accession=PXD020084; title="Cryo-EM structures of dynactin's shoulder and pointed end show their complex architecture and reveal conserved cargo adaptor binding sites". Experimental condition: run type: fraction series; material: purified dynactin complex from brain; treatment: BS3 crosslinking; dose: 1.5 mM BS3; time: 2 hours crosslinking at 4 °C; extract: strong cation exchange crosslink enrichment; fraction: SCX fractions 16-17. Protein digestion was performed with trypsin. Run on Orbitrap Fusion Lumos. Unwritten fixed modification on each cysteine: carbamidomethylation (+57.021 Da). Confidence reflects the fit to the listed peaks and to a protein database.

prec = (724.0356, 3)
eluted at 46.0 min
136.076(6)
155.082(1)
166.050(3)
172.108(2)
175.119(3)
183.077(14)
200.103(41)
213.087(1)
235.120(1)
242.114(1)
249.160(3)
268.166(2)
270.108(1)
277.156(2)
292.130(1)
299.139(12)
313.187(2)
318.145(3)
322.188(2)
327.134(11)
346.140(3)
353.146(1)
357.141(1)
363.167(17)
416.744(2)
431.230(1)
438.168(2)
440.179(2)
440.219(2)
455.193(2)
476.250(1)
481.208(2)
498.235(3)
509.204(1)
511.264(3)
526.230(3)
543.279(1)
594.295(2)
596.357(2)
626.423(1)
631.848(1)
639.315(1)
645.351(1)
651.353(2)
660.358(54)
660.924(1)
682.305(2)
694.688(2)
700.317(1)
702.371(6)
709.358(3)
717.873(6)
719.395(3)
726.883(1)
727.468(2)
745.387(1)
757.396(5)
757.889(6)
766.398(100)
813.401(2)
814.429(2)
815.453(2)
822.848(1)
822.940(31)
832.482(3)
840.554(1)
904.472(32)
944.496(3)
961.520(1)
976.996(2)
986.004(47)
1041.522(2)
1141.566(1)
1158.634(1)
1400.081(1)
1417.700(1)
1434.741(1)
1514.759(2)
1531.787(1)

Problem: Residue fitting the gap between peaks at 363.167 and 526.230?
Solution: A difference of 163.063 is observed; it matches tyrosine (Y), residue mass 163.063.

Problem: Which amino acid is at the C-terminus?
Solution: Arginine [R].

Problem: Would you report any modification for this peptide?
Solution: No, none.

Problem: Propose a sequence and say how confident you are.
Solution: AQYYLPDGSTIEIGPSRFR
Match probability: 0.99

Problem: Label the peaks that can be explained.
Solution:
immonium Y	136.076
int GP	155.082
a2	172.108
y1	175.119
b2-NH3	183.077
b2	200.103
int PD	213.087
int GPS	242.114
int YL-CO	249.160
int IGP	268.166
int PDG	270.108
int YL	277.156
int QY	292.130
int YY-CO	299.139
y2	322.188
int YY	327.134
b3-NH3	346.140
int PDGS	357.141
b3	363.167
y7++	416.744
int YYL	440.219
int QYY	455.193
a4	498.235
b4-NH3	509.204
b4	526.230
y11++	631.848
b5	639.315
y5-NH3	645.351
y12-H2O++	651.353
y12++	660.358
y6-NH3	702.371
y13-NH3++	709.358
y13++	717.873
y6	719.395
y14-H2O++	757.396
y14-NH3++	757.889
y14++	766.398
y15-NH3++	814.429
y7-NH3	815.453
y15++	822.940
y7	832.482
y16++	904.472
y8-NH3	944.496
y8	961.520
y17-H2O++	976.996
y17++	986.004
y18-NH3++	1041.522
y10-NH3	1158.634
y13-NH3	1417.700
y13	1434.741
y14-NH3	1514.759
y14	1531.787

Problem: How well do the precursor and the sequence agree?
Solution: m/z calculated: 724.0358. Resulting error: -0.2 ppm.

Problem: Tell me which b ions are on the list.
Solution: b2, b3, b4 and b5.

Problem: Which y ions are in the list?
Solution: y1, y2, y6, y7, y8, y11, y12, y13, y14, y15, y16 and y17.

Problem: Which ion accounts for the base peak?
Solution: m/z 766.398 is labelled y14++, which refers to the last 14 residues (PDGSTIEIGPSRFR), charge 2+.